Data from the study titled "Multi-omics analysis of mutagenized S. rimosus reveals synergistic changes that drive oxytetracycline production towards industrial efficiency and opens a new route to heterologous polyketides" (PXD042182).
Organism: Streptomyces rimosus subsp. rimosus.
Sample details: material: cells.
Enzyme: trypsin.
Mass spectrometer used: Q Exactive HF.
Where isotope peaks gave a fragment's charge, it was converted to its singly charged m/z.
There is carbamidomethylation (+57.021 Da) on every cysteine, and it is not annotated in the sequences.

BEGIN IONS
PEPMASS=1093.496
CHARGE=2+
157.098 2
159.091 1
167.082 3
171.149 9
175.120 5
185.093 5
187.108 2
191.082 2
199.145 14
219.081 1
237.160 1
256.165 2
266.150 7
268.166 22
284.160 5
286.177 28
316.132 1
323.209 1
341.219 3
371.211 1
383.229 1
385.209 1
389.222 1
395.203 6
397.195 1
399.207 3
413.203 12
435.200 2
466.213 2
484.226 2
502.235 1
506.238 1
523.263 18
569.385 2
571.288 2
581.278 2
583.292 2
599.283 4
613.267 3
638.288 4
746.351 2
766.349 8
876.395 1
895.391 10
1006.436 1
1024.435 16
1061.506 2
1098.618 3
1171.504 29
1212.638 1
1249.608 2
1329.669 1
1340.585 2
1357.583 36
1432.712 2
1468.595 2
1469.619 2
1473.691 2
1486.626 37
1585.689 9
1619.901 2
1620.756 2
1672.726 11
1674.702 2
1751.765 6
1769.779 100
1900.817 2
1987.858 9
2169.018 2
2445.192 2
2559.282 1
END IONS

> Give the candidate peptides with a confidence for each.
VVSMPSVEWFEEQDQGYR (confident)

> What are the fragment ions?
1769.779 -> y14; 1486.626 -> y11; 1357.583 -> y10; 1171.504 -> y9; 286.177 -> b3; 268.166 -> b3-H2O; 523.263 -> y4; 1024.435 -> y8; 199.145 -> b2; 413.203 -> internal-PSVE; 1672.726 -> y13; 895.391 -> y7; 171.149 -> a2; 1585.689 -> y12; 1987.858 -> y16; 766.349 -> y6; 266.150 -> internal-PSV-H2O; 395.203 -> y3; 1751.765 -> y14-H2O; 175.120 -> y1; 284.160 -> internal-PSV; 185.093 -> internal-PS; 638.288 -> y5; 599.283 -> internal-PSVEW; 399.207 -> b4-H2O; 167.082 -> internal-PS-H2O; 1900.817 -> y15; 583.292 -> b6-H2O; 187.108 -> internal-VS; 746.351 -> internal-PSVEWF; 157.098 -> internal-PS-CO; 316.132 -> internal-EW; 219.081 -> internal-SM; 876.395 -> y14-H2O^2+; 506.238 -> y4-NH3; 159.091 -> W immonium

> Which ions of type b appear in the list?
b2 and b3.

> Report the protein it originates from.
Transketolase (tkt, A0ABY3Z9W4), residues 604 to 621.

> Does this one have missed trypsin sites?
Missed sites: 0.